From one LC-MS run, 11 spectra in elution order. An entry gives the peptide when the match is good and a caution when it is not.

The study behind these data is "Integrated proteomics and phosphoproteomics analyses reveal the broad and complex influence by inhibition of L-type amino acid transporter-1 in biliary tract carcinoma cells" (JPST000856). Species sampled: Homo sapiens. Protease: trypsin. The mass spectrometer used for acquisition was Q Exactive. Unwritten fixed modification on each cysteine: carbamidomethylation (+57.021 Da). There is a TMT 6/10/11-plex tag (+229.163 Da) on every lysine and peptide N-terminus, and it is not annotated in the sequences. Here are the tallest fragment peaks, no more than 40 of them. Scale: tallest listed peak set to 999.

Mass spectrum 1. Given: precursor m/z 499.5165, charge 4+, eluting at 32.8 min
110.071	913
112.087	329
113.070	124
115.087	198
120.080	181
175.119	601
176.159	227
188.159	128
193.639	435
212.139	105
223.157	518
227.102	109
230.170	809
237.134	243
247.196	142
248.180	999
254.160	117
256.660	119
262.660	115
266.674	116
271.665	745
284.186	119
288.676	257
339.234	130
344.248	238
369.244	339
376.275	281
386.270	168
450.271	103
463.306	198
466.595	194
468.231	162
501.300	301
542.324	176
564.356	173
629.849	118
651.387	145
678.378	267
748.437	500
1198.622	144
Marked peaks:
  376.275 y1
  463.306 y2
  564.356 y3
  651.387 y4
  748.437 y5
  501.300 y7++
  629.849 y9++
  678.378 y10++
  386.270 b1
  193.639 b1++
  542.324 b3-H3PO4
  271.665 b3-H3PO4++
  112.087 immonium R-NH3
  230.170 intact tag
Sequence: RSS(ph)PEQPRPSTSK - very likely; alternatively RS(ph)SPEQPRPSTSK - long shot
The fragments leave the site open.
Modifications: phosphorylation on S3; Calculated mass: 1994.0352 Da; Share of listed intensity explained: 41%; Protein match: Protein PML (PML, P29590); Order taken from the database: S2-S3, E5-Q6, P7-R8

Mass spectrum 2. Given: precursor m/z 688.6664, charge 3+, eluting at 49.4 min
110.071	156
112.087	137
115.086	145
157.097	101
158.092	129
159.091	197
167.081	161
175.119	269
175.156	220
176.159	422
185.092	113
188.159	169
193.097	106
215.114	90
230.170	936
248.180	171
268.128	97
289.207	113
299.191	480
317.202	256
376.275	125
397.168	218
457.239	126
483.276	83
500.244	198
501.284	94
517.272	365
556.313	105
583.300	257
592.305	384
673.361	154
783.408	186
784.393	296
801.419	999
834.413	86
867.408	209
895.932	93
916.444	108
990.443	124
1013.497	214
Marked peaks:
  175.119 y1
  517.272 y5
  673.361 y7
  801.419 y8
  916.444 y9
  1013.497 y10
  317.202 b1
  158.092 y1-NH3
  215.114 y2-NH3
  500.244 y5-NH3
  783.408 y8-H2O
  784.393 y8-NH3
  483.276 b3-H3PO4
  583.300 b8-H3PO4++
  289.207 a1
  157.097 internal GV
  167.081 internal PS-H2O
  185.092 internal PS
  112.087 immonium R-NH3
  159.091 immonium W
  230.170 intact tag
Sequence: SPS(ph)WQRPN(deam)QGVPSTGR - very likely
Modifications: phosphorylation on S3 and deamidation on N8; Calculated mass: 2062.9789 Da; Share of listed intensity explained: 60%; Protein match: PDZ and LIM domain protein 5 (PDLIM5, Q96HC4); Order taken from the database: P2-R6, G10-V11, P12-G15

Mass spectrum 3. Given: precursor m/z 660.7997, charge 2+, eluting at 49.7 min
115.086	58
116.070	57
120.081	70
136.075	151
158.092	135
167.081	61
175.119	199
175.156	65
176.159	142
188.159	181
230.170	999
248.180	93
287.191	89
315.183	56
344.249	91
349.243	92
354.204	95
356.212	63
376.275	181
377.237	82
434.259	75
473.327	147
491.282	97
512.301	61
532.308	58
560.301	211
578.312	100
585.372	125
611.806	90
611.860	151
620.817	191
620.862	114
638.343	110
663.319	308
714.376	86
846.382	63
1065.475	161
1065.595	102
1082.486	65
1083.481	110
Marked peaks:
  175.119 y1
  663.319 y7
  377.237 b1
  434.259 b2
  491.282 b3
  158.092 y1-NH3
  846.382 y10-H3PO4
  560.301 b4-H3PO4
  714.376 b6-H3PO4
  349.243 a1
  611.806 precursor-H3PO4++
  120.081 immonium F
  136.075 immonium Y
  230.170 intact tag
Sequence: FGGS(ph)PGYGGGR - near certain
Modifications: phosphorylation on S4; Calculated mass: 1319.5863 Da; Share of listed intensity explained: 49%; Protein match: Heterogeneous nuclear ribonucleoproteins A2/B1 (HNRNPA2B1, P22626); Order taken from the database: P5-G10

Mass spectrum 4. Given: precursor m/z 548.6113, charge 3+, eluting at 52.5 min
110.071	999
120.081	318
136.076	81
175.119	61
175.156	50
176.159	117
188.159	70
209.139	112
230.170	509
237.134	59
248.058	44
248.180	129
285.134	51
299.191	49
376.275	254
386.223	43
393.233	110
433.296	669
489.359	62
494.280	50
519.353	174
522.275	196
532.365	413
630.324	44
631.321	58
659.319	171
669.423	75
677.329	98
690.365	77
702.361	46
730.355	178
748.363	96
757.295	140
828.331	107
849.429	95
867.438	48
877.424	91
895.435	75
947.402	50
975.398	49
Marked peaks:
  376.275 y1
  433.296 y2
  532.365 y3
  669.423 y4
  757.295 b5
  828.331 b6
  975.398 b7
  386.223 b2-H3PO4
  659.319 b5-H3PO4
  730.355 b6-H3PO4
  877.424 b7-H3PO4
  947.402 a7
  209.139 internal HV-CO
  237.134 internal HV
  285.134 internal FH
  110.071 immonium H
  120.081 immonium F
  230.170 intact tag
Sequence: S(ph)SSGEAFHVGK - likely; alternatively SS(ph)SGEAFHVGK - long shot; alternatively SSS(ph)GEAFHVGK - long shot
The fragments leave the site open.
Protein match: Alpha-2-HS-glycoprotein (AHSG, P12763)

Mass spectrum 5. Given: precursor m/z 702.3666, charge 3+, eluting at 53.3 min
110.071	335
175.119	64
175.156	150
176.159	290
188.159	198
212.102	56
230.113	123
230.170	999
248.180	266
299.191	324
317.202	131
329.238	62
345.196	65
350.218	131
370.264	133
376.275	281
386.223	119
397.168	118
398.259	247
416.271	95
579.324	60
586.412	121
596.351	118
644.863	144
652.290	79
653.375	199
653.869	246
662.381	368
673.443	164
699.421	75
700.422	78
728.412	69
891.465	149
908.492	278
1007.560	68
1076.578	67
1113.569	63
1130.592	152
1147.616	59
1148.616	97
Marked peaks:
  376.275 y1
  586.412 y3
  673.443 y4
  317.202 b1
  652.290 b4
  386.223 b2-H3PO4
  110.071 immonium H
  230.170 intact tag
Sequence: SS(ph)PAPSENTHISPLK at M+2 - toss-up; alternatively S(ph)SPAPSENTHISPLK at M+2 - long shot
The fragments leave the site open.

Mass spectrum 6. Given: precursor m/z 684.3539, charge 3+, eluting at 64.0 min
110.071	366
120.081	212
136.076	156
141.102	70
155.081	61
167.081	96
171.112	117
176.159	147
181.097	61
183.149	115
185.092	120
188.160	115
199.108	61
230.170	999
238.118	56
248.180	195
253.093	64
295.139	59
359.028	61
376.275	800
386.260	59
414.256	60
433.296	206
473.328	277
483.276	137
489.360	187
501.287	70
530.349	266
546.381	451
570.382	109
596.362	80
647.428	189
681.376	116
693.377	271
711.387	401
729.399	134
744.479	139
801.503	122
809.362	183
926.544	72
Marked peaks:
  376.275 y1
  489.360 y2
  546.381 y3
  647.428 y4
  744.479 y5
  801.503 y6
  414.256 b2
  809.362 b5
  483.276 b3-H3PO4
  596.362 b4-H3PO4
  711.387 b5-H3PO4
  386.260 a2
  230.170 intact tag
Sequence: PSS(ph)LDPSQEGPTGLK - very likely; alternatively PSSLDPS(ph)QEGPTGLK - long shot
The fragments leave the site open.
Modifications: phosphorylation on S3; Calculated mass: 2050.0389 Da; Share of listed intensity explained: 51%; Protein match: Sequestosome-1 (SQSTM1, Q13501); Order taken from the database: P1-S2, S3-D5, P6-E9

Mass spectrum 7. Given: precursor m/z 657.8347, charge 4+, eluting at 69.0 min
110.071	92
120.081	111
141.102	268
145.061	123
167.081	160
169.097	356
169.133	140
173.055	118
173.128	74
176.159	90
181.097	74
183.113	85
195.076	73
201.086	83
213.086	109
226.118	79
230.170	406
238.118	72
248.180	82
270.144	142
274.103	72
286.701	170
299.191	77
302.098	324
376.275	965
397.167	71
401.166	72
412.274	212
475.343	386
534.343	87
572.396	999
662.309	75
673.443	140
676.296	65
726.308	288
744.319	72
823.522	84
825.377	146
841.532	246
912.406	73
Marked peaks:
  376.275 y1
  475.343 y2
  572.396 y3
  286.701 y3++
  673.443 y4
  841.532 y6
  397.167 b1
  744.319 b4
  823.522 y6-H2O
  412.274 b2-H3PO4
  726.308 b4-H2O
  825.377 b5-H2O
  912.406 b6-H2O
  141.102 internal PA-CO
  145.061 internal SG
  169.097 internal PA
  173.055 internal N(deam)G
  201.086 internal AE
  270.144 internal PAT
  302.098 internal N(deam)GE
  401.166 internal VN(deam)GE
  230.170 intact tag
Sequence: S(ph)LM(ox)SVSGAETVN(deam)GEVPATPVK - likely; alternatively S(ph)LM(ox)SVSGAETVNGEVPATPVK at M+1 - long shot
The 1 Da shift has two readings: isotope or deamidation.
Protein match: RELT-like protein 1 (RELL1, Q8IUW5)

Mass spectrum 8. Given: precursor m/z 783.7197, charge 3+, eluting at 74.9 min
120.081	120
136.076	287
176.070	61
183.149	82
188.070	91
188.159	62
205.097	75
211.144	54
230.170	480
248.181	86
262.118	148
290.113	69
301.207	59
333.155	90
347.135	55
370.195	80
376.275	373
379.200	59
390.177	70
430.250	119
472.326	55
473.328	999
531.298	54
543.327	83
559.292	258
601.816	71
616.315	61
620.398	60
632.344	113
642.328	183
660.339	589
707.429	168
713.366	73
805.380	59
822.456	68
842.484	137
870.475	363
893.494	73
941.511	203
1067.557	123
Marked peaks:
  376.275 y1
  473.328 y2
  620.398 y3
  707.429 y4
  822.456 y5
  893.494 y6
  301.207 b1
  430.250 b2
  559.292 b3
  660.339 b4
  870.475 b6
  941.511 b7
  642.328 b4-H2O
  1067.557 b9-H3PO4
  531.298 a3
  632.344 a4
  842.484 a6
  183.149 internal PL-CO
  211.144 internal PL
  120.081 immonium F
  136.076 immonium Y
  230.170 intact tag
Sequence: AEETPLAGS(ph)YGAADSFPK - likely; alternatively AEETPLAGSY(ph)GAADSFPK - long shot
The fragments leave the site open.
Protein match: Ras-related GTP-binding protein C (RRAGC, Q9HB90)

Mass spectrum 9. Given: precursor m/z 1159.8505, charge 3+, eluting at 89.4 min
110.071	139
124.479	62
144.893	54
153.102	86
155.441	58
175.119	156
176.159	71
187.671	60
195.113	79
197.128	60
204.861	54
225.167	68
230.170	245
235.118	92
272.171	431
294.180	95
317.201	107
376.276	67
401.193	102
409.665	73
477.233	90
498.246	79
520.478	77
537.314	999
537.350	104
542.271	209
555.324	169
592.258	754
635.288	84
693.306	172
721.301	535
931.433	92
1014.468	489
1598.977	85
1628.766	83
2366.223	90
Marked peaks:
  175.119 y1
  272.171 y2
  635.288 y5
  317.201 b1
  477.233 b2
  592.258 b3
  721.301 b4
  931.433 b6
  537.314 y5-H3PO4
  1014.468 b7-H3PO4
  693.306 a4
  195.113 internal PP
  197.128 internal PV
  235.118 internal PH
  110.071 immonium H
  230.170 intact tag
Sequence: SCDEPLT(ph)PPPHS(ph)PTSMLQLIHDPVS(ph)PR - toss-up; alternatively SCDEPLT(ph)PPPHSPTS(ph)MLQLIHDPVS(ph)PR - long shot; alternatively SCDEPLT(ph)PPPHSPT(ph)SMLQLIHDPVS(ph)PR - long shot
The fragments leave the site open.
Protein match: Lysine-specific demethylase 2A (KDM2A, Q9Y2K7)

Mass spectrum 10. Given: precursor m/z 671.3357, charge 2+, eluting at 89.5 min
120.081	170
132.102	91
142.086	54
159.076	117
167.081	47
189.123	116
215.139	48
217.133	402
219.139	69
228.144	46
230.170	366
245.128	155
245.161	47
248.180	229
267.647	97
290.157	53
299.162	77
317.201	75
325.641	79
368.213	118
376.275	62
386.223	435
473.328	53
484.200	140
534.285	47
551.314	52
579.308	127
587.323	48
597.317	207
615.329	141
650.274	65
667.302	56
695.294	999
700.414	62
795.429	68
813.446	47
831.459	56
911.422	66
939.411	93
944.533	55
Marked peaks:
  132.102 y1
  189.123 y2
  317.201 b1
  484.200 b2
  695.294 b4
  939.411 b6
  386.223 b2-H3PO4
  597.317 b4-H3PO4
  667.302 a4
  911.422 a6
  159.076 internal TG
  215.139 internal IT
  217.133 internal PF-CO
  245.128 internal PF
  120.081 immonium F
  230.170 intact tag
Sequence: SS(ph)PNPFITGL - near certain
Modifications: phosphorylation on S2; Calculated mass: 1340.6580 Da; Share of listed intensity explained: 66%; Protein match: Synaptojanin-1 (SYNJ1, O43426); Order taken from the database: P3-N4, P5-F6, I7-T8

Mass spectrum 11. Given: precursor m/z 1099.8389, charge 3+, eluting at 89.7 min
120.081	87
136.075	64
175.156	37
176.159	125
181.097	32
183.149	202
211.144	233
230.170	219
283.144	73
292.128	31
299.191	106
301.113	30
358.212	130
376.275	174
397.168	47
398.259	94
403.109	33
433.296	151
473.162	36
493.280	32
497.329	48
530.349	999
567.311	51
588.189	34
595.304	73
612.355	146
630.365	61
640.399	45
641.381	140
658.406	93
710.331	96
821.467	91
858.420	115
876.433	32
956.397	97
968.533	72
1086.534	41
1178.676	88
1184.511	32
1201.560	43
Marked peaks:
  376.275 y1
  433.296 y2
  530.349 y3
  658.406 y4
  821.467 y5
  968.533 y6
  1178.676 y8
  397.168 b1
  595.304 b3
  710.331 b4
  640.399 y4-H2O
  641.381 y4-NH3
  398.259 b2-H3PO4
  497.329 b3-H3PO4
  612.355 b4-H3PO4
  567.311 a3
  183.149 internal PL-CO
  211.144 internal PL
  292.128 internal YQ
  301.113 internal DNA
  358.212 internal PLF
  403.109 internal DDGD
  120.081 immonium F
  136.075 immonium Y
  230.170 intact tag
Sequence: S(ph)VVDM(ox)DLDDTDDGDDNAPLFYQPGK at M+1 - very likely
Modifications: phosphorylation on S1 and oxidation on M5; Calculated mass: 3295.4521 Da; Share of listed intensity explained: 79%; Protein match: E3 ubiquitin-protein ligase UBR5 (UBR5, O95071); Order taken from the database: M5-A17, P18-L19